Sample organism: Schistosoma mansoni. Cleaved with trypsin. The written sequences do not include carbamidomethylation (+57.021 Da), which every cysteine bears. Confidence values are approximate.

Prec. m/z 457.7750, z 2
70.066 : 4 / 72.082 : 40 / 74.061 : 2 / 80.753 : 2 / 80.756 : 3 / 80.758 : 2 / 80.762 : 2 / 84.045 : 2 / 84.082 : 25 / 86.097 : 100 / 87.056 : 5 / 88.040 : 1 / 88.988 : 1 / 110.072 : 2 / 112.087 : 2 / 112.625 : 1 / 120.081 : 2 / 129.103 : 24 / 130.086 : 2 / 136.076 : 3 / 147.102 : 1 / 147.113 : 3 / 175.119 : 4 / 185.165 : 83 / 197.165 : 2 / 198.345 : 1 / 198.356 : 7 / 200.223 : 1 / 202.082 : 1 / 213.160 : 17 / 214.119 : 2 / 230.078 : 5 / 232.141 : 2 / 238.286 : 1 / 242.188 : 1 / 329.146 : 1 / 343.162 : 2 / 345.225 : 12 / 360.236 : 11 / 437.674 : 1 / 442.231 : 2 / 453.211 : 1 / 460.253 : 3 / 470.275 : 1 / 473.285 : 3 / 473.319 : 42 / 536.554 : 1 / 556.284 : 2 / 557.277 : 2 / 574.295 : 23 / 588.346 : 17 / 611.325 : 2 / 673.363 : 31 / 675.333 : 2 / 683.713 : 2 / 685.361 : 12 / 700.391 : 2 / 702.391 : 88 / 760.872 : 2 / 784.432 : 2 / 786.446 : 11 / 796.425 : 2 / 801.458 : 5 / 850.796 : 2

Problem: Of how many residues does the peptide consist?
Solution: Its length is 8 residues.

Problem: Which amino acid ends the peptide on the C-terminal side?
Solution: Lysine (K).

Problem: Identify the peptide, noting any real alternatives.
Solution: LVNDIGRK
Confidence: 99%

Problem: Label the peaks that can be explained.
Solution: 147.113 y1 +K, 360.236 y3 +GR, 473.319 y4 +I, 588.346 y5 +D, 702.391 y6 +N, 801.458 y7 +V, 213.160 b2 +LV, 442.231 b4 +ND, 129.103 y1-H2O, 130.086 y1-NH3, 685.361 y6-NH3, 784.432 y7-NH3, 185.165 a2, 202.082 int ND-CO, 214.119 int VN, 230.078 int ND, 329.146 int VND, 343.162 int NDI, 72.082 V immonium, 84.082 K-NH3 immonium, 86.097 L/I immonium, 87.056 N immonium, 88.040 D immonium, 112.087 R-NH3 immonium

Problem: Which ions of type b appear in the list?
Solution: b2 and b4.

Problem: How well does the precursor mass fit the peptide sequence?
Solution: Error +1.0 ppm vs. calculated m/z 457.7745.